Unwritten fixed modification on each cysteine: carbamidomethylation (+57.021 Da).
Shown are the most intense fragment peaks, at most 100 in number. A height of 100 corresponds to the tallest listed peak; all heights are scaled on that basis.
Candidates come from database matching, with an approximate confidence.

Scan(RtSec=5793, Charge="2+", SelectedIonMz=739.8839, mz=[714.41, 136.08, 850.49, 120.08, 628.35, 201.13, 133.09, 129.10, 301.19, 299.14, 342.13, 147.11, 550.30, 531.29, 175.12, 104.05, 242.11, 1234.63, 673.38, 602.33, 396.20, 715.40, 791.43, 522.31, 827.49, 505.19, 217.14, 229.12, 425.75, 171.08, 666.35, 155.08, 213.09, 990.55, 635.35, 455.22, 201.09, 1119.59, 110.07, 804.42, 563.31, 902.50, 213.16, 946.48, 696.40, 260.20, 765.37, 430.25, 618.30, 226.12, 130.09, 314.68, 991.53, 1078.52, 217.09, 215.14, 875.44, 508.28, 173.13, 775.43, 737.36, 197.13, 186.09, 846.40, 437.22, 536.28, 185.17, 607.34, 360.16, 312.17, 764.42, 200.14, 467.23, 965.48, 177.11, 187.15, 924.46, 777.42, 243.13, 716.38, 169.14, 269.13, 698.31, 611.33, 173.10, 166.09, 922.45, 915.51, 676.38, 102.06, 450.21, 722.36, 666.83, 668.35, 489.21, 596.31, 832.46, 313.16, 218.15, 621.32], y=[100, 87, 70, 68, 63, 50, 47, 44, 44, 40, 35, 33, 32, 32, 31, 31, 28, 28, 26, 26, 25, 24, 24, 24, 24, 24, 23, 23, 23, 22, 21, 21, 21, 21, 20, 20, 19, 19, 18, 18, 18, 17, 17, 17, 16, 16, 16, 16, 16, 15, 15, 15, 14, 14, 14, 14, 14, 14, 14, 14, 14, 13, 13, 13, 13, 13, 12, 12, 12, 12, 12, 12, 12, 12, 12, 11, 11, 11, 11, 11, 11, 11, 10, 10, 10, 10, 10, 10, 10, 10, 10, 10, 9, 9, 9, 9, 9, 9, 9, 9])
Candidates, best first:
1. FPDEYIPEDILK, firm, 99%
Modified residues: none
Molecular formula: C70H103N13O22
Mass error: +13.0 ppm
Share of listed intensity explained: 29%
Backbone bonds with an ion: 8 of 11
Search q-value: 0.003
From protein: Large ribosomal subunit protein uL13m (MRPL13, Q9BYD1)
Position in protein: 128-139
Protein's organism: Homo sapiens
Stretches of unproven order: P7-I10
Interpreted peaks: 102.06 = Imm-E | 120.08 = Imm-F | 129.10 = y(1)-H2O+ | 130.09 = y(1)-NH3+ | 136.08 = Imm-Y | 147.11 = y(1)+ | 217.14 = a(2)+ | 260.20 = y(2)+ | 342.13 = int PDE | 360.16 = b(3)+ | 455.22 = int IPED | 489.21 = b(4)+ | 666.35 = y(11)++ | 696.40 = y(6)-H2O+ | 714.41 = y(6)+ | 827.49 = y(7)+ | 990.55 = y(8)+ | 1119.59 = y(9)+ | 1234.63 = y(10)+

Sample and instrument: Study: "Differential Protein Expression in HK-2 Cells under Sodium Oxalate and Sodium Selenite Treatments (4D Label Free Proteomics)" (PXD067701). Sample: Homo sapiens. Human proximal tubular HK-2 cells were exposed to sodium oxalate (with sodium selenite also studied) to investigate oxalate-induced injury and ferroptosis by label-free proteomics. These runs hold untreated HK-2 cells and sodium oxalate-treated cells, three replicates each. Urea lysis, FASP trypsin digestion; nanoLC (EASY nLC 1200, 30 cm C18, 150 min gradient) on Q Exactive HF-X, data-dependent acquisition, HCD top 60. The sample: strain: HK-2; material: cells. The digestion used trypsin. The peptide ions were fragmented by HCD.